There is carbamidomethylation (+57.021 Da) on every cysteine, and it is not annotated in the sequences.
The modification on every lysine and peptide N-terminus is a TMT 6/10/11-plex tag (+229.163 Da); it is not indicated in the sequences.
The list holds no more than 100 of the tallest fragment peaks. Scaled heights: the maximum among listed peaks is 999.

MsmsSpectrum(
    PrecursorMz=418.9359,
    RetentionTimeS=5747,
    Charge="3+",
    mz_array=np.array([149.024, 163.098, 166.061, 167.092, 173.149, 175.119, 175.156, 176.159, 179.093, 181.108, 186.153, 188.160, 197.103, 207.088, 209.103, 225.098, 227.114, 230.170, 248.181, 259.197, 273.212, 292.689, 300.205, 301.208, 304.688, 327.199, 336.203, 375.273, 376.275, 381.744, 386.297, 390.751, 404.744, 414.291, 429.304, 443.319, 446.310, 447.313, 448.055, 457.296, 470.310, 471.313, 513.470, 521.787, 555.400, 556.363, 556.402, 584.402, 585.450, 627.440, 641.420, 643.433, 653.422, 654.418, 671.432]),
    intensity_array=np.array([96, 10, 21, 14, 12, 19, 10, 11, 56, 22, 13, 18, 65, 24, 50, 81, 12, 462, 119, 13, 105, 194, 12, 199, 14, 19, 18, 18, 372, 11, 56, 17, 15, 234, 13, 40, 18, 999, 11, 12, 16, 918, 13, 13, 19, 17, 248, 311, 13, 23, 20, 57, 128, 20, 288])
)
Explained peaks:
y1	376.275
y2	447.313
y3++	292.689
y4++	336.203
b1	301.208
b2	414.291
b3	471.313
b4	584.402
b5	671.432
b6++	404.744
y2-H2O	429.304
y4-H2O++	327.199
b5-H2O	653.422
a1	273.212
a2	386.297
a3	443.319
a4	556.402
a5	643.433
int. HA-CO	181.108
int. SH-CO	197.103
int. SH-H2O	207.088
int. HA	209.103
int. SH	225.098
cleaved tag	230.170
Plausible peptides:
* ALGISHAK 99%
Elemental formula: C51[13C]8H101N13[15N]2O14 | Theoretical neutral mass: 1253.7862 Da | Error: -0.2 ppm | Explained intensity: 88% | Organism: Homo sapiens | Observed mass: 1253.786 Da | Stretches of unproven order: none

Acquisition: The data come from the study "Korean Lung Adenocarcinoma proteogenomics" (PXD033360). The specimen is from Homo sapiens. Sample conditions: material: lung tissue; clinical group: never-smoker lung adenocarcinoma without EGFR or ALK alteration; extract: tryptic peptides, high-pH reversed-phase fraction, global proteome; fraction: 20. The peptides come from proteins digested with trypsin. Mass spectrometer Q Exactive, fragmentation HCD.